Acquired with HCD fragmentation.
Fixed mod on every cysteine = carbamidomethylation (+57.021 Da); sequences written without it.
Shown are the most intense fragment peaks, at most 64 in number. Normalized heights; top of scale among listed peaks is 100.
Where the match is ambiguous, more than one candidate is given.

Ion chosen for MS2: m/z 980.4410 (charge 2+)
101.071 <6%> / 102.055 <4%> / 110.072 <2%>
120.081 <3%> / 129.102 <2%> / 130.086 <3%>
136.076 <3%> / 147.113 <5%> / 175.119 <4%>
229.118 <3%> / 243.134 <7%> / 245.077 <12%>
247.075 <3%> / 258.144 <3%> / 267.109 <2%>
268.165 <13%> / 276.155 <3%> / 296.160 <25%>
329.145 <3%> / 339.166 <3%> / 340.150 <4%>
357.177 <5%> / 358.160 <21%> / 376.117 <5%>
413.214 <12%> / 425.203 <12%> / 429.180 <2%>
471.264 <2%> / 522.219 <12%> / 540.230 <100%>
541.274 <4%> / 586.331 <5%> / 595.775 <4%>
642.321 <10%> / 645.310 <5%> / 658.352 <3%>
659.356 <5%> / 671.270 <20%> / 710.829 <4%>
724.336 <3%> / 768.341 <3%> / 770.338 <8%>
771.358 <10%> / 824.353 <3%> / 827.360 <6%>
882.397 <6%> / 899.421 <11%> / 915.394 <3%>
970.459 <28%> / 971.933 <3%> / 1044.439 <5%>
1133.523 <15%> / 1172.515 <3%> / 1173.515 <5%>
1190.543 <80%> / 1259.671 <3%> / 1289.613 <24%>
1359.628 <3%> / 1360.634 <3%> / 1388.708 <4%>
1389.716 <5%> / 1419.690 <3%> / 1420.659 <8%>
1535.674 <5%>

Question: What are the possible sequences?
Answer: [Gln->pyro-Glu]-QAIEDMVGYAQETQHEK, almost certain, 99%

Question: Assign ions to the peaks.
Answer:
y1+: 147.113
y2+: 276.155
y3+: 413.214
y4+: 541.274
y5+: 642.321
y6+: 771.358
y7+: 899.421
y8+: 970.459
y9+: 1133.523
y10+: 1190.543
y10++: 595.775
y11+: 1289.613
y11++: 645.310
y12+: 1420.659
y12++: 710.829
y13+: 1535.674
y13++: 768.341
b3+: 296.160
b4+: 425.203
b5+: 540.230
b6+: 671.270
b7+: 770.338
b8+: 827.360
y1-H2O+: 129.102
y1-NH3+: 130.086
y2-H2O+: 258.144
y7-NH3+: 882.397
y10-NH3+: 1173.515
y14-NH3++: 824.353
b5-H2O+: 522.219
b10-NH3+: 1044.439
a3+: 268.165
parent-NH3++: 971.933
int(IE): 243.134
int(ED): 245.077
int(DM): 247.075
int(HE): 267.109
int(AQE): 329.145
int(IED-H2O): 340.150
int(IED): 358.160
int(EDM): 376.117
immonium Q: 101.071
immonium E: 102.055
immonium H: 110.072
immonium Y: 136.076

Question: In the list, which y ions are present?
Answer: y1, y2, y3, y4, y5, y6, y7, y8, y9, y10, y11, y12 and y13.

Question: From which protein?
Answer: 26S proteasome non-ATPase regulatory subunit 1 (PSMD1, Q99460), residues 527 to 543.